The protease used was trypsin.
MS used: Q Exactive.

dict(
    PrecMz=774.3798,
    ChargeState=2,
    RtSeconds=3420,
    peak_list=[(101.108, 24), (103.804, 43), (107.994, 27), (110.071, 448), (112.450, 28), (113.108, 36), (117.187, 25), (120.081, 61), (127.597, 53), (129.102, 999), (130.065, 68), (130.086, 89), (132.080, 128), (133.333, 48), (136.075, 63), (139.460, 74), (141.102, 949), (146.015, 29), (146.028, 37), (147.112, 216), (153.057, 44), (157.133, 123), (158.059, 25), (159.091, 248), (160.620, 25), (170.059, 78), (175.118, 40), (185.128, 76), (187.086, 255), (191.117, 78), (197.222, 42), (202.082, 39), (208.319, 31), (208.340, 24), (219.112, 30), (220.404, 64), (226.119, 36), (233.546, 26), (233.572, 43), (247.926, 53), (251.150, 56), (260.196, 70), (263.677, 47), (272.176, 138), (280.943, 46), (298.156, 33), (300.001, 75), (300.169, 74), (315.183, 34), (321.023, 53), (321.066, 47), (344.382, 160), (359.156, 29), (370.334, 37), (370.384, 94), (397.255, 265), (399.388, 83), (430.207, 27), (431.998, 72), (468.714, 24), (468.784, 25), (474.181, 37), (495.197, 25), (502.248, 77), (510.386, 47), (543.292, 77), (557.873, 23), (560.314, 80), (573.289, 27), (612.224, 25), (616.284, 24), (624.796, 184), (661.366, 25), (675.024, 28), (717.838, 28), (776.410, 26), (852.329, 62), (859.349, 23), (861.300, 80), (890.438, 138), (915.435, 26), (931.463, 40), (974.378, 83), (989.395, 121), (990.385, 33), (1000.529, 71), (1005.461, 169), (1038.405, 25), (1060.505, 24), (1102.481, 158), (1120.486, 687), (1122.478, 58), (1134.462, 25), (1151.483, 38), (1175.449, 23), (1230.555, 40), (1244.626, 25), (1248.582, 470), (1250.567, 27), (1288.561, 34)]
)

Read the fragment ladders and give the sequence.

Charge 2+ and m/z 774.3798 put the neutral mass of the precursor at 1546.745 Da.

y series from the C-terminal end, starting value H2O + H+ (19.018):
y1 147.112: +128.094 = K
y2 260.196: +113.084 = L/I
y3 397.255: +137.059 = H
y4 560.314: +163.059 = Y
y5 661.366: +101.052 = T
y7 890.438: +229.072 = tentatively D + N, order unknown
y8 1005.461: +115.023 = D
y9 1120.486: +115.025 = D
y10 1248.582: +128.096 = K
Intact peptide (MH+) less the final y ion: 299.17 = tentatively L/I + W, order unknown

The b series is read from the N-terminus and starts from a proton (1.007):
b2 300.169: +299.162 = tentatively L/I + W, order unknown
b4 543.292: +243.123 = tentatively D + K, or R + S, order unknown
b? 1151.483: +608.191 = a gap, left open
b? 1288.561: +137.078 = H
Going from the last b ion to the whole peptide (MH+ minus water): 241.18 = tentatively K + L/I, order unknown

These singly charged ions give only part of the sequence: {299.162}KDD{229.072}TYHLK. I and L are not distinguished.

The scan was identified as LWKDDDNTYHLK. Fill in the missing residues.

LW weighs 299.163, for the gap of 299.162.
DN weighs 229.070, for the gap of 229.072.
Total: 1546.742 Da calculated, 1546.745 Da from the precursor.

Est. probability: 99%
Labelled peaks: 147.112 [y1] | 260.196 [y2] | 397.255 [y3] | 560.314 [y4] | 661.366 [y5] | 890.438 [y7] | 1005.461 [y8] | 1120.486 [y9] | 1248.582 [y10] | 624.796 [y10²⁺] | 717.838 [y11²⁺] | 300.169 [b2] | 543.292 [b4] | 1151.483 [b9] | 1288.561 [b10] | 129.102 [y1-H2O] | 130.086 [y1-NH3] | 1102.481 [y9-H2O] | 616.284 [y10-NH3²⁺] | 1134.462 [b9-NH3] | 272.176 [a2] | 359.156 [internal-KDD] | 430.207 [internal-WKD] | 474.181 [internal-KDDD] | 101.108 [immonium K] | 110.071 [immonium H] | 136.075 [immonium Y] | 159.091 [immonium W]